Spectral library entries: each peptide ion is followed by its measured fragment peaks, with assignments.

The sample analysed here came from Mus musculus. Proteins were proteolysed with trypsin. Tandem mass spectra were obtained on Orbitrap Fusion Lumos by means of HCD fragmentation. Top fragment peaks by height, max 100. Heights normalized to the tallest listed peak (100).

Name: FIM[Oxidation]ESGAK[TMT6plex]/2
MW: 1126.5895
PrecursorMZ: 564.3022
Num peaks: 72
120.08 37 Imm-F
167.08 1
178.20 6
180.10 9
185.06 3
185.09 5
195.08 3
197.13 2
213.09 4
225.12 2
227.07 2
230.17 17 intact tag
231.08 1
233.16 51 a2
245.16 1
249.09 13 internal M[Oxidation]E-CO
259.07 10 internal M[Oxidation]E-H2O
260.06 2
261.13 5 internal IM[Oxidation]
261.16 20 b2
277.09 19 internal M[Oxidation]E
282.11 1
284.09 1
289.12 3
300.12 3
300.21 1
301.18 2
330.27 1
344.20 6 b3-CH4SO
346.11 3 internal M[Oxidation]ES-H2O
354.17 1
364.12 6 internal M[Oxidation]ES
365.70 8
376.28 40 y1
384.22 3
390.17 2 internal IM[Oxidation]E
393.22 2
402.23 6
408.20 11 b3
412.74 1
416.22 5
418.16 1
425.22 2 y6-H2O 2+
445.25 2
447.31 20 y2
449.76 1
458.77 3
473.24 2 b4-CH4SO
504.33 69 y3
532.30 1 p-CH4SO 2+
560.27 1 b5-CH4SO
573.36 7 y4-H2O
590.36 1
591.37 100 y4
601.35 2
684.39 1
702.40 19 y5-H2O
706.85 4
707.10 2
712.38 1
717.41 2
720.41 63 y5
730.39 9
776.42 6
785.44 3
786.42 2
803.45 52 y6-CH4SO
831.44 2
849.43 1 y6-H2O
852.42 1
867.44 12 y6
916.53 1 y7-CH4SO
Confidence: near certain